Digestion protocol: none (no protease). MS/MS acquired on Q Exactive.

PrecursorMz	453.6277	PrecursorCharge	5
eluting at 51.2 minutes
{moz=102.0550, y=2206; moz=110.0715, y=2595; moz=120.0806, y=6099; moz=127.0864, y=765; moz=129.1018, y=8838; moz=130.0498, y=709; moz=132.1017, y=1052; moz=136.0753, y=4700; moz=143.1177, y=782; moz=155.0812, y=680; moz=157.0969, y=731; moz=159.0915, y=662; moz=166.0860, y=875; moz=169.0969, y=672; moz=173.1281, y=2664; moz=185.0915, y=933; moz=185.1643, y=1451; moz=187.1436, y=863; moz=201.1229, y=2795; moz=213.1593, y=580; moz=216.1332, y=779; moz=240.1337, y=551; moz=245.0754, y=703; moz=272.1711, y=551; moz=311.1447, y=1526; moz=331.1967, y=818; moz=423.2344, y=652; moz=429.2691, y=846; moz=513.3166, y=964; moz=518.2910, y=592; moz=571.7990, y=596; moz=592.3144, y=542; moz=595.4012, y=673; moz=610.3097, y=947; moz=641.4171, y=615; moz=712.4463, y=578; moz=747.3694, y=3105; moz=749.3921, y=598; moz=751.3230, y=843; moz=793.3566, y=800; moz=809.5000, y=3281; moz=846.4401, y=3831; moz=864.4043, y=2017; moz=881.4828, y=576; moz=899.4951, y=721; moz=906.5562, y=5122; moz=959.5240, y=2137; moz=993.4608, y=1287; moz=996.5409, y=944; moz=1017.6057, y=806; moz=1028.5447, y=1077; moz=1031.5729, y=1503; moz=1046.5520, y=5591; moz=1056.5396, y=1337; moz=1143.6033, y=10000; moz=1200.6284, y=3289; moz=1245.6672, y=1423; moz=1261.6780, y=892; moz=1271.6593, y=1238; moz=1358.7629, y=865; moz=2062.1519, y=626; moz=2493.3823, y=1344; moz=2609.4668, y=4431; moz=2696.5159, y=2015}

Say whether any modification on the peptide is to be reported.
Yes. Mods: carbamidomethylation on C18.

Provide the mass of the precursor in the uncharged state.
Subtract 1.00728 from the m/z and multiply the result by 5: 2263.102 Da.

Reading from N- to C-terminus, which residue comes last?
F, that is, phenylalanine.

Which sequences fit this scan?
{"ISKQEYDEAGPSIVHRKC[Carbamidomethyl]F": "99%"}

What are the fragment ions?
{"102.0550": "imm. E", "110.0715": "imm. H", "120.0806": "imm. F", "127.0864": "internal-GP-CO", "136.0753": "imm. Y", "155.0812": "internal-GP", "157.0969": "internal-PS-CO", "166.0860": "y(1)", "173.1281": "a(2)", "185.0915": "internal-PS", "185.1643": "internal-IV-CO", "201.1229": "b(2)", "213.1593": "internal-IV", "216.1332": "internal-SK", "245.0754": "internal-DE", "610.3097": "y(4)", "747.3694": "y(5)", "846.4401": "y(6)", "864.4043": "b(7)", "959.5240": "y(7)", "993.4608": "b(8)", "1028.5447": "y(8)-H2O", "1046.5520": "y(8)", "1143.6033": "y(9)", "1200.6284": "y(10)", "1271.6593": "y(11)"}

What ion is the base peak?
The peak at m/z 1143.6033 is the ion y(9), which here means the last 9 residues (PSIVHRKCF), charge 1+.